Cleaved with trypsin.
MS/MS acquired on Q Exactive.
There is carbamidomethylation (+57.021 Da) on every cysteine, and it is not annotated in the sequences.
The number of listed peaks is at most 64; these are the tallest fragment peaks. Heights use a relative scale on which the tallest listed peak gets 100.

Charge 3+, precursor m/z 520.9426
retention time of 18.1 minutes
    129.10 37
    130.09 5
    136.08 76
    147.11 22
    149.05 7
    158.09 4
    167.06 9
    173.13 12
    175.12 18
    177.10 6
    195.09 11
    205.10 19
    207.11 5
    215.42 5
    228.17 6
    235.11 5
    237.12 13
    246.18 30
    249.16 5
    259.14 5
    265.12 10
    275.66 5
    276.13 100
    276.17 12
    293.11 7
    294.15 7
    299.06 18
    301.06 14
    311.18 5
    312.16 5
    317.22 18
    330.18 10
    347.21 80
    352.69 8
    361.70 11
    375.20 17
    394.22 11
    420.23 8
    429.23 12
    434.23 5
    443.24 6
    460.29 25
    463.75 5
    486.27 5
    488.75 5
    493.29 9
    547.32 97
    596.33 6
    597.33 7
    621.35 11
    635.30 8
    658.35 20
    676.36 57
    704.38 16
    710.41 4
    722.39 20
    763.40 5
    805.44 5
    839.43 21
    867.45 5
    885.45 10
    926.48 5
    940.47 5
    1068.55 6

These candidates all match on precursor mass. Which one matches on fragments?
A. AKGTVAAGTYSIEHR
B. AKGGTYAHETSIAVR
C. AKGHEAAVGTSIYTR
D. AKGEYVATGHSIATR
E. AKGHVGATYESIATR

(E)
Matched ions (b and y): 1 for A, 1 for B, 3 for C, 5 for D and 17 for E.

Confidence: confident
Assignments: 175.12 [y1]; 276.17 [y2]; 347.21 [y3]; 460.29 [y4]; 547.32 [y5]; 676.36 [y6]; 839.43 [y7]; 940.47 [y8]; 394.22 [b4]; 493.29 [b5]; 275.66 [b6++]; 621.35 [b7]; 311.18 [b7++]; 722.39 [b8]; 361.70 [b8++]; 885.45 [b9]; 443.24 [b9++]; 158.09 [y1-NH3]; 259.14 [y2-NH3]; 330.18 [y3-NH3]; 658.35 [y6-H2O]; 704.38 [b8-H2O]; 352.69 [b8-H2O++]; 867.45 [b9-H2O]; 434.23 [b9-H2O++]; 195.09 [int(GH)]; 237.12 [int(TY-CO)]; 265.12 [int(TY)]; 293.11 [int(YE)]; 294.15 [int(GHV)]; 136.08 [imm Y]